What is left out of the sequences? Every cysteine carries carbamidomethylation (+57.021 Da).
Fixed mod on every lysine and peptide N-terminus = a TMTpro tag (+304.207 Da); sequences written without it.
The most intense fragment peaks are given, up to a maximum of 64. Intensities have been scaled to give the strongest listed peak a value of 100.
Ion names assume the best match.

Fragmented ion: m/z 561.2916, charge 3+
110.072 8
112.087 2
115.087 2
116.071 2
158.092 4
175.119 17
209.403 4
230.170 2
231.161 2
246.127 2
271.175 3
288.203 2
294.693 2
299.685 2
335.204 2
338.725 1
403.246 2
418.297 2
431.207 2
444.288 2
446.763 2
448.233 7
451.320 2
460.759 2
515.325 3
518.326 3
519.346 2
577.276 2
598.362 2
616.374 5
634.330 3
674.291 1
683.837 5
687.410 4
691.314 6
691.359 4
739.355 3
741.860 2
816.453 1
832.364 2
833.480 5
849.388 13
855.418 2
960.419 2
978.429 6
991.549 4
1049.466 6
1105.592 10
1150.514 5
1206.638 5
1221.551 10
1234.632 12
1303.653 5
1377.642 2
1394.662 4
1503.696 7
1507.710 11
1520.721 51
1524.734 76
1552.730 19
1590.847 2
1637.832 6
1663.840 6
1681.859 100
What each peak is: 175.119 -> y1; 288.203 -> y2; 448.233 -> y3; 577.276 -> y4; 691.314 -> y5; 849.388 -> y7; 978.429 -> y8; 1049.466 -> y9; 1150.514 -> y10; 1221.551 -> y11; 231.161 -> b1^2; 833.480 -> b5; 460.759 -> b6^2; 991.549 -> b7; 1105.592 -> b8; 1234.632 -> b9; 1394.662 -> b10; 158.092 -> y1-NH3; 271.175 -> y2-NH3; 431.207 -> y3-NH3; 674.291 -> y5-NH3; 832.364 -> y7-NH3; 960.419 -> y8-H2O; 515.325 -> b2-NH3; 616.374 -> b3-NH3; 687.410 -> b4-NH3; 816.453 -> b5-NH3; 1377.642 -> b10-NH3; 1206.638 -> a9; 1681.859 -> parent; 112.087 -> Imm-R-NH3
Matches:
  RATAESANECLR (0.99)
Elemental formula: C61[13C]7H117N21[15N]2O24S
Theoretical neutral mass: 1680.8538 Da
Source protein: Laminin subunit gamma-1 (LAMC1, A0A9F2N4C2)
Residues: 316-327
Organism: Python bivittatus
Observed mass: 1680.853 Da
Order not shown by the fragments: none

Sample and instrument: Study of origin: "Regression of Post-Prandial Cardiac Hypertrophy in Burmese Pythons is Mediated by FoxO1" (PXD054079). Taxonomy: Python bivittatus. Experimental condition: material: heart ventricle tissue; mixed: pooled feeding timepoints (TMT multiplex). The proteins underwent trypsin digestion. Data were collected on Q Exactive HF-X. Fragment peaks have been charge-reduced to 1+ wherever their charge could be determined.